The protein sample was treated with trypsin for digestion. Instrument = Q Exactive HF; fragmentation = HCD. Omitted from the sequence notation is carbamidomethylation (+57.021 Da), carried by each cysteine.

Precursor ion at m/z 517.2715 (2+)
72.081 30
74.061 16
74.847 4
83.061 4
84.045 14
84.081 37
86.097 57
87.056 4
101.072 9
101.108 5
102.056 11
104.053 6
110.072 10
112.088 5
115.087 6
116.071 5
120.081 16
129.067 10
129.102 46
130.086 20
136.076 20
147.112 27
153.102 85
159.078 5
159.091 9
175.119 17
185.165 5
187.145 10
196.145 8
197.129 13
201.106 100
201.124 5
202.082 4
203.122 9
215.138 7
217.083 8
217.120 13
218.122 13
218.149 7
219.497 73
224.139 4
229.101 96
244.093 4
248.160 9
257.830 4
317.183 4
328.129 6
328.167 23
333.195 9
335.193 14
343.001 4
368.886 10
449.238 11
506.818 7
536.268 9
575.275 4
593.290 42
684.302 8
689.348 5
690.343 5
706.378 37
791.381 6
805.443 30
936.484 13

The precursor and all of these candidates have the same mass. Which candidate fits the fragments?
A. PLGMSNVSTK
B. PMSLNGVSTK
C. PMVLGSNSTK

Best fit: C

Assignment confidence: 0.99
Matched peaks:
a_2	201.106
b_2	229.101
immonium L/I	86.097
y_1-18	129.102
y_6	593.290
y_7	706.378
immonium K-17	84.081
y_8	805.443
immonium V	72.081
y_1	147.112
b_3	328.167
y_1-17	130.086
immonium T	74.061
y_3	335.193
y_9	936.484
y_4	449.238
y_2	248.160
y_5	536.268
immonium M	104.053
y_7-17	689.348
immonium K	101.108
y_3-18	317.183
y_6-18	575.275
immonium N	87.056
int(SN)	202.082